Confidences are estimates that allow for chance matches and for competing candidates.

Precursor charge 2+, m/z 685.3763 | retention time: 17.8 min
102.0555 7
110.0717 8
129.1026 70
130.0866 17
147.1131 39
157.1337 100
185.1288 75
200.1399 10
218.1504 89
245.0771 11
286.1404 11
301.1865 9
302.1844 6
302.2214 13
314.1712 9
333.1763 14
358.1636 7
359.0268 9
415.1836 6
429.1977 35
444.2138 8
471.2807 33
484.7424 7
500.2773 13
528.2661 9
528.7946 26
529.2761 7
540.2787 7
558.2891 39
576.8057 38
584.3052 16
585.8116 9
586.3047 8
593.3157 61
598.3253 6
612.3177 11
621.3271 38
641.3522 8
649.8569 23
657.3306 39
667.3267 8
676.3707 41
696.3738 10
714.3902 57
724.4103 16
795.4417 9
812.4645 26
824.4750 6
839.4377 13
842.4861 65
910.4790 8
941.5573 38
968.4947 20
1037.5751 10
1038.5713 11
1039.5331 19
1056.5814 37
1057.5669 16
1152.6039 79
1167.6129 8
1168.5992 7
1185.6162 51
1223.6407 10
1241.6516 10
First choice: ALEDVKRPQDAK, confident, 99%
Elemental formula: C58H100N18O20
Error: +1.4 ppm
Peak labels:
102.0555 7 immonium E
110.0717 8 ?
129.1026 70 y1-H2O
130.0866 17 y1-NH3
147.1131 39 y1
157.1337 100 a2
185.1288 75 b2
200.1399 10 y2-H2O
218.1504 89 y2
245.0771 11 int. ED
286.1404 11 ?
301.1865 9 ?
302.1844 6 ?
302.2214 13 ?
314.1712 9 b3
333.1763 14 y3
358.1636 7 int. LED
359.0268 9 ?
415.1836 6 ?
429.1977 35 b4
444.2138 8 y4-NH3
471.2807 33 y8^2+
484.7424 7 ?
500.2773 13 ?
528.2661 9 b5
528.7946 26 y9^2+
529.2761 7 ?
540.2787 7 y5-H2O
558.2891 39 y5
576.8057 38 b10^2+
584.3052 16 y10-H2O^2+
585.8116 9 ?
586.3047 8 ?
593.3157 61 y10^2+
598.3253 6 ?
612.3177 11 b11^2+
621.3271 38 ?
641.3522 8 ?
649.8569 23 y11^2+
657.3306 39 ?
667.3267 8 ?
676.3707 41 parent-H2O^2+
696.3738 10 y6-H2O
714.3902 57 y6
724.4103 16 ?
795.4417 9 b7-NH3
812.4645 26 b7
824.4750 6 y7-H2O
839.4377 13 ?
842.4861 65 y7
910.4790 8 ?
941.5573 38 y8
968.4947 20 ?
1037.5751 10 b9
1038.5713 11 y9-H2O
1039.5331 19 ?
1056.5814 37 y9
1057.5669 16 ?
1152.6039 79 b10
1167.6129 8 y10-H2O
1168.5992 7 y10-NH3
1185.6162 51 y10
1223.6407 10 b11
1241.6516 10 ?

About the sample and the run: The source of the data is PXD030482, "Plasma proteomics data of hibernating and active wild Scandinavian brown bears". The sample material stems from Ursus arctos arctos. Sample details: material: blood plasma (EDTA); extract: 50K MWCO filter permeate. Peptides were generated by digestion with trypsin. Note that the data were acquired on Q Exactive HF with HCD fragmentation.